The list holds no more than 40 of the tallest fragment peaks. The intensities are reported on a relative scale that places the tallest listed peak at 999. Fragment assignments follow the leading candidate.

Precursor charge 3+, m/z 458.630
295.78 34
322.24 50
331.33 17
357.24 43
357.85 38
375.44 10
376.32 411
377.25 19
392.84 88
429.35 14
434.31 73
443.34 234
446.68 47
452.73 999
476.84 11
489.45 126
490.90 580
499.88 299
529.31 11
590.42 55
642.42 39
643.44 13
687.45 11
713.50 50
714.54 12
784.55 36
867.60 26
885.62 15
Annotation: 295.78 = y3++, 357.24 = b5++, 376.32 = y1, 377.25 = y1 isotope, 392.84 = b6++, 434.31 = b7-H2O++, 443.34 = b7++, 452.73 = parent-H2O+++, 489.45 = y2, 490.90 = b8-H2O++, 499.88 = b8++, 590.42 = y3, 642.42 = b4, 713.50 = b5, 784.55 = b6, 867.60 = b7-H2O, 885.62 = b7
Possible peptides:
#1 (+229.16)-GELLAATLK(+229.16) - secure, 99%
Modifications: a TMT 6/10/11-plex tag on the N-terminus and a TMT 6/10/11-plex tag on K9 | Elemental formula: C57[13C]8H114N12[15N]2O17 | Monoisotopic mass: 1372.8695 Da | Intensity explained: 93% | Bond coverage: 5 of 8 | Protein match: KICSTOR complex protein kaptin (KPTN, Q9Y664) | Residues: 39-47 | Taxon: Homo sapiens

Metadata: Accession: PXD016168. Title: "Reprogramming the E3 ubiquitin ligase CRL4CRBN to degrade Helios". Taxon: Homo sapiens. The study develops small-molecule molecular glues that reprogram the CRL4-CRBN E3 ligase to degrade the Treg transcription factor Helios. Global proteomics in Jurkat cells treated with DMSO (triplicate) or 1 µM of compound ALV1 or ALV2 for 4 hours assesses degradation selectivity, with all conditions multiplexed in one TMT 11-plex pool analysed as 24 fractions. Sample conditions: run type: fraction series; strain: Jurkat; material: cells; health: T-cell acute lymphoblastic leukemia cell line; time: 4 hours; tmt channels: vehicle (DMSO) x3, ALV1 1 µM, ALV2 1 µM; fraction: 10. Proteolysis: trypsin. Note that the data were acquired on Orbitrap Fusion Lumos with CID fragmentation. Fragments were measured at unit resolution, so match them within 0.5 m/z.